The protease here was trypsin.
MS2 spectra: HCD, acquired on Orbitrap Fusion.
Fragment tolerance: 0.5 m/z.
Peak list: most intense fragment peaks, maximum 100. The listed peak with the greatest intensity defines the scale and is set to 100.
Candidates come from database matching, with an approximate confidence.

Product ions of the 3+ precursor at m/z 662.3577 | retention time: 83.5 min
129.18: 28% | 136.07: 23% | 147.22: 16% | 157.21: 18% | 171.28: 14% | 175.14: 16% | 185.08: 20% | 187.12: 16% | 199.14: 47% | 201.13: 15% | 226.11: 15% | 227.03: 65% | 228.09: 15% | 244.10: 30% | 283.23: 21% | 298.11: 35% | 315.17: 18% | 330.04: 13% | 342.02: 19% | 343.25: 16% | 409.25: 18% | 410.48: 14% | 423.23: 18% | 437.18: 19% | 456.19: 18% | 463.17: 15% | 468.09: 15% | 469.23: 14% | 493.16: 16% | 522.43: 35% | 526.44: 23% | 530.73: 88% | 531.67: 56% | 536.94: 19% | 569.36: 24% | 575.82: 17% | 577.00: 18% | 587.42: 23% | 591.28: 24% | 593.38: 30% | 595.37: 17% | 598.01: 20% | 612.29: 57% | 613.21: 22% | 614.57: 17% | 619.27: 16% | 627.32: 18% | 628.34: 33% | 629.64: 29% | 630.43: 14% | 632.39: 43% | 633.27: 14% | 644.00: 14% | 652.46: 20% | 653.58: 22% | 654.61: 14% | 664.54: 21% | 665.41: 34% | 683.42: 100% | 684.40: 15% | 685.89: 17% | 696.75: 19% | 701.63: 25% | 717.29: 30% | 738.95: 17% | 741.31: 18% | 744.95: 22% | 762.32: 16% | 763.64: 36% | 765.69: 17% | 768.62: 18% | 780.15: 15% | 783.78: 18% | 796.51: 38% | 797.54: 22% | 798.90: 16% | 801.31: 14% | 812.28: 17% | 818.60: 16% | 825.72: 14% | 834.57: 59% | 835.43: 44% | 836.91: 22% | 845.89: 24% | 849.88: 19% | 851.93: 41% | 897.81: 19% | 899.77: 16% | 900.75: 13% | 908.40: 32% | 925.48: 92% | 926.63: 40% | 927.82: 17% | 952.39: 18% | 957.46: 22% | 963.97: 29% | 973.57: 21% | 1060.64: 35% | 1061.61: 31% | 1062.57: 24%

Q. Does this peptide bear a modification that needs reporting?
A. No, none.

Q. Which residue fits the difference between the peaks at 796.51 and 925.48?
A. That is a gap of 128.97, so it matches glutamate (E) (residue mass 129.04).

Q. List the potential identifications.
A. RAGVLDALEPEAVAFMAPK (confidence 99%)

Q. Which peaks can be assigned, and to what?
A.
a1 or y1-H2O: 129.18
y1: 147.22
y2: 244.10
y3: 315.17
y10++: 530.73
y5: 593.38
y11++ or b6-NH3: 595.37
b6 or b12++: 612.29
y6: 664.54
b7-H2O: 665.41
b7: 683.42
b7 iso1: 684.40
y14++: 744.95
y7: 763.64
b8: 796.51
b8 iso1: 797.54
y8: 834.57
b9: 925.48
b9 iso1: 926.63
y10: 1060.64

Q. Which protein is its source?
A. Tungsten-containing formate dehydrogenase alpha subunit (Q8KTI7), residues 888 to 906; number of other genes with the same peptide: 3.